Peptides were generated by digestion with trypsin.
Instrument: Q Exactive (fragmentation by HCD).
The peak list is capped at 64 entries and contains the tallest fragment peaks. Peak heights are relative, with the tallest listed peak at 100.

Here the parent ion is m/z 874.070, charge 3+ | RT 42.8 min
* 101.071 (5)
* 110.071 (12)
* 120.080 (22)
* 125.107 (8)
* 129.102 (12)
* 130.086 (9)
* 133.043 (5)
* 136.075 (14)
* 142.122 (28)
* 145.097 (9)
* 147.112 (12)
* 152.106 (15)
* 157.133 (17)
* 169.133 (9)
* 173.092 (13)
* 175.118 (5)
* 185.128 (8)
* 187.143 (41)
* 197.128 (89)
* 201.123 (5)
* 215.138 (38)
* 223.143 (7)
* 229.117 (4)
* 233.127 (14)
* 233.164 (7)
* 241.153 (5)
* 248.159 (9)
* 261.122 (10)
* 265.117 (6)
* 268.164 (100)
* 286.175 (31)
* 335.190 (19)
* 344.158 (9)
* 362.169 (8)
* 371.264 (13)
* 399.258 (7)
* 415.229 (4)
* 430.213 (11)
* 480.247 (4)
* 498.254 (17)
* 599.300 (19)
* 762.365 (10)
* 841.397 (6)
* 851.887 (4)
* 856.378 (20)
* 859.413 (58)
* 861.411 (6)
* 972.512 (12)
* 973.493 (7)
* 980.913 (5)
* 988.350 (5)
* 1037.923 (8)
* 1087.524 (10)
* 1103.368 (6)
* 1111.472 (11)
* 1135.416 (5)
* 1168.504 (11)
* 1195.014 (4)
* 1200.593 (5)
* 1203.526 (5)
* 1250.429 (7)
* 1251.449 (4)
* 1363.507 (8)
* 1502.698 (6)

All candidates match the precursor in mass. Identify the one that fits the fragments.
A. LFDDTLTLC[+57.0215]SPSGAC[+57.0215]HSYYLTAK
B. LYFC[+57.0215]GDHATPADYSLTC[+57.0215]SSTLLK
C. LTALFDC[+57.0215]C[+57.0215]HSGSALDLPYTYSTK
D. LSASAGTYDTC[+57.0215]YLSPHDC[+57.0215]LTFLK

C (LTALFDC[+57.0215]C[+57.0215]HSGSALDLPYTYSTK). Looking at matched b and y ions, we get 1 for A, 3 for B, 15 for C and 2 for D.

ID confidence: 99%
Matched peaks:
imm H: 110.071
imm F: 120.080
y1-H2O: 129.102
y1-NH3: 130.086
imm C(cam): 133.043
imm Y: 136.075
int TA-CO: 145.097
y1: 147.112
int AL-CO: 157.133
int TA: 173.092
int AL: 185.128
a2: 187.143
b2-H2O: 197.128
int LD-CO: 201.123
b2: 215.138
int LD: 229.117
int PY-CO: 233.127
y2: 248.159
int PY: 261.122
int YT: 265.117
b3-H2O: 268.164
b3: 286.175
y3: 335.190
int PYT-H2O: 344.158
int PYT: 362.169
a4: 371.264
b4: 399.258
y7++: 430.213
y4-H2O: 480.247
y4: 498.254
y5: 599.300
y6: 762.365
y7-H2O: 841.397
y7: 859.413
y9: 1087.524
y19++: 1111.472
y21-NH3++: 1195.014
y10: 1200.593
y21++: 1203.526